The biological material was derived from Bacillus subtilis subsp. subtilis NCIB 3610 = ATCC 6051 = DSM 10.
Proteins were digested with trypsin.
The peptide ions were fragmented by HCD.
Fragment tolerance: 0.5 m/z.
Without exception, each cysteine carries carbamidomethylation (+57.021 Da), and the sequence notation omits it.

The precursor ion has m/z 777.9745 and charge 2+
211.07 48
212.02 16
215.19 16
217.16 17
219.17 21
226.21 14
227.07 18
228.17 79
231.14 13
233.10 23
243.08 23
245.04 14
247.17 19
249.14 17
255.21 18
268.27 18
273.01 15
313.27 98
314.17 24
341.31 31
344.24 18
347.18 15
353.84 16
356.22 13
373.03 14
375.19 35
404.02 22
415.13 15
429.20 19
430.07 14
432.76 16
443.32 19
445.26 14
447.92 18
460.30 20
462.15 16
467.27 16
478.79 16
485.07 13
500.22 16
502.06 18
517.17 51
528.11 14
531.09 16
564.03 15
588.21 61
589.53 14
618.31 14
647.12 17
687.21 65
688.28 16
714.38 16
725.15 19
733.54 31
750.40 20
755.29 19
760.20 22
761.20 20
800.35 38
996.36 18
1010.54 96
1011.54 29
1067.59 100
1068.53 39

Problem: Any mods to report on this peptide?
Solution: No modifications to list.

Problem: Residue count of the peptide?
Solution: Residues: 16.

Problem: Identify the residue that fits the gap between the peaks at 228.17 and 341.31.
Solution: Here the gap is 113.14, a match for leucine or isoleucine (L/I) with its residue mass of 113.08.

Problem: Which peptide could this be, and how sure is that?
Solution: IGGIFGPLLVGTLAAR, 99%

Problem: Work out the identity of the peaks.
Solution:
- 228.17: b3
- 341.31: b4
- 517.17: a6
- 531.09: y5
- 588.21: y6
- 687.21: y7
- 688.28: y7 M+1
- 755.29: b8
- 800.35: y8
- 1010.54: y10
- 1011.54: y10 M+1
- 1067.59: y11
- 1068.53: y11 M+1

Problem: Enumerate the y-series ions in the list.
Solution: y5, y6, y7, y8, y10 and y11.

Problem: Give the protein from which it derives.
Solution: Putative niacin/nicotinamide transporter NiaP (niaP, O34691), residues 350 to 365.